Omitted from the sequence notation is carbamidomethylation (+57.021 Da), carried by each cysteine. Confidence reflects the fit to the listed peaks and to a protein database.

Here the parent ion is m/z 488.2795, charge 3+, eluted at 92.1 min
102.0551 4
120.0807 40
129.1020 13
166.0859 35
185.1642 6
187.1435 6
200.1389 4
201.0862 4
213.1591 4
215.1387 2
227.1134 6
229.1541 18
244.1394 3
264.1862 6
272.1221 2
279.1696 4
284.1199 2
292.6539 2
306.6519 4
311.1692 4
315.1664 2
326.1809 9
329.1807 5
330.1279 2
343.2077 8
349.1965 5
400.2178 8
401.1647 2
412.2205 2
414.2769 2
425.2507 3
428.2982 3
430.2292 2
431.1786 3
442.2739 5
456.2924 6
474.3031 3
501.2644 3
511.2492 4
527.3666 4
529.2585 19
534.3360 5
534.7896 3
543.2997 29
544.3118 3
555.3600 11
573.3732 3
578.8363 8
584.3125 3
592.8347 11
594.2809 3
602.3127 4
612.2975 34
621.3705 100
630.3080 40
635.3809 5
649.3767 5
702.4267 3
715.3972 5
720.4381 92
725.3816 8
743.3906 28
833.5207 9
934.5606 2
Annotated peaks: {"166.0859": "y_1 +F", "279.1696": "y_2 +L", "534.3360": "y_4 +RV", "621.3705": "y_5 +S", "720.4381": "y_6 +V", "833.5207": "y_7 +L", "934.5606": "y_8 +T", "200.1389": "b_2 +KA", "329.1807": "b_3 +E", "400.2178": "b_4 +A", "529.2585": "b_5 +E", "630.3080": "b_6 +T", "743.3906": "b_7 +L", "543.2997": "b_10++ +VSR", "592.8347": "b_11++ +V", "649.3767": "b_12++ +L", "702.4267": "y_6-H2O", "311.1692": "b_3-H2O", "511.2492": "b_5-H2O", "612.2975": "b_6-H2O", "306.6519": "b_6-H2O++", "725.3816": "b_7-H2O", "534.7896": "b_10-NH3++", "501.2644": "a_5", "602.3127": "a_6", "715.3972": "a_7", "185.1642": "int LV-CO", "187.1435": "int TL-CO", "201.0862": "int AE", "213.1591": "int LV", "215.1387": "int TL", "244.1394": "int SR", "272.1221": "int AEA", "330.1279": "int EAE", "343.2077": "int VSR", "401.1647": "int AEAE", "431.1786": "int EAET", "442.2739": "int VSRV", "456.2924": "int LVSR", "102.0551": "imm E", "120.0807": "imm F"}
Candidates, best first:
#1 KAEAETLVSRVLF, high, 99%
Chemical formula: C66H111N17O20; Calculated mass: 1461.8191 Da; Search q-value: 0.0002; Protein match: Choline dehydrogenase, mitochondrial (CHDH, Q8NE62); Location: 255-267; Protein's organism: Homo sapiens; Observed mass: 1461.817 Da; Stretches of unproven order: K1-A2

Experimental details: This one is from Homo sapiens. Experimental condition: material: prefrontal cortex, sarkosyl-insoluble filament extract; clinical group: FTLD-TDP type C; extract: sarkosyl-insoluble, chymotrypsin digest; fraction: 4. Digestion: chymotrypsin. Setup: Q Exactive Plus, HCD.